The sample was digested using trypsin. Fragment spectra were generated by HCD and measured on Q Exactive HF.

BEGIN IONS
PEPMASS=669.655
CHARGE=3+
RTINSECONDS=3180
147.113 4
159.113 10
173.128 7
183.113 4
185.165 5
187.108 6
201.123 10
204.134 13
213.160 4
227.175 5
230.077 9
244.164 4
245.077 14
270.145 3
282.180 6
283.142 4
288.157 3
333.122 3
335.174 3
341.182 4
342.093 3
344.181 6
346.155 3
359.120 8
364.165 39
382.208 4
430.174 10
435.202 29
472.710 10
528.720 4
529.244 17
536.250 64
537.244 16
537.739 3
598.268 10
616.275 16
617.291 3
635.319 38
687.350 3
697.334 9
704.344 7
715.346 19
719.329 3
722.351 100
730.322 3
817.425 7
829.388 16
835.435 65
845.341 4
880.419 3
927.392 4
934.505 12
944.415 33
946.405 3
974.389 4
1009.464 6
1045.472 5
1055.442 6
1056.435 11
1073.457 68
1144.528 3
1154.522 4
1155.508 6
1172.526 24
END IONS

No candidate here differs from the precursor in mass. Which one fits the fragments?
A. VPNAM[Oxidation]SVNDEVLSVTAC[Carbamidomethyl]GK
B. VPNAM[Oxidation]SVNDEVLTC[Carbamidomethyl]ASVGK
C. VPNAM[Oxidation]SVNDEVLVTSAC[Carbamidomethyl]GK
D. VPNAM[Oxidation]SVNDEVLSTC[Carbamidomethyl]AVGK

Answer: A
Matched b and y fragment ions: 17 for A, 13 for B, 15 for C and 14 for D.

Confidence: 95%
Matched peaks: [(147.113, "y1"), (204.134, "y2"), (364.165, "y3"), (435.202, "y4"), (536.250, "y5"), (635.319, "y6"), (722.351, "y7"), (835.435, "y8"), (934.505, "y9"), (382.208, "b4"), (529.244, "b5"), (616.275, "b6"), (715.346, "b7"), (829.388, "b8"), (944.415, "b9"), (1073.457, "b10"), (1172.526, "b11"), (187.108, "y2-NH3"), (346.155, "y3-H2O"), (704.344, "y7-H2O"), (817.425, "y8-H2O"), (598.268, "b6-H2O"), (697.334, "b7-H2O"), (880.419, "b9-CH4SO"), (927.392, "b9-NH3"), (1009.464, "b10-CH4SO"), (1055.442, "b10-H2O"), (1056.435, "b10-NH3"), (1154.522, "b11-H2O"), (1155.508, "b11-NH3"), (687.350, "a7"), (1144.528, "a11"), (173.128, "int LS-CO"), (183.113, "int LS-H2O"), (185.165, "int VL-CO"), (201.123, "int LS"), (213.160, "int VL"), (230.077, "int ND"), (245.077, "int DE"), (270.145, "int SVT-H2O"), (283.142, "int PNA"), (288.157, "int SVT"), (333.122, "int NAM[Oxidation]"), (359.120, "int NDE"), (430.174, "int PNAM[Oxidation]")]